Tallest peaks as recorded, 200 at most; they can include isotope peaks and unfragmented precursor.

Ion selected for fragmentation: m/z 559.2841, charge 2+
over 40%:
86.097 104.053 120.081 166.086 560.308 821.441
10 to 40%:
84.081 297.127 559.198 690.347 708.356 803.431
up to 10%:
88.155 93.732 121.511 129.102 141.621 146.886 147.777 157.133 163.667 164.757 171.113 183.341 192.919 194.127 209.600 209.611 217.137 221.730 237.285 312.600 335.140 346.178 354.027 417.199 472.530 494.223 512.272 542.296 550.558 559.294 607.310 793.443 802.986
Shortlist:
#1 KYSDITIMF | 99%
Mods: none | Calculated mass: 1116.5525 Da | Error: +1.0 ppm | Backbone bonds with an ion: 5 of 8 | Measured neutral mass: 1116.554 Da
Marked peaks: 166.086: y1, 297.127: y2, 494.223: b4, 607.310: b5, 708.356: b6, 821.441: b7, 690.347: b6-H2O, 803.431: b7-H2O, 793.443: a7, 346.178: int(TIM), 417.199: int(SDIT), 84.081: imm. K-NH3, 86.097: imm. L/I, 104.053: imm. M, 120.081: imm. F

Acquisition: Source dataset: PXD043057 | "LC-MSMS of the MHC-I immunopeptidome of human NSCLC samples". The sample comes from Homo sapiens. Recorded for this sample: material: lung tumor tissue; clinical group: non-small cell lung carcinoma; extract: MHC class I immunoprecipitation (W6/32), eluted peptides. Sample preparation did not include digestion with a protease. Spectra from orbitrap.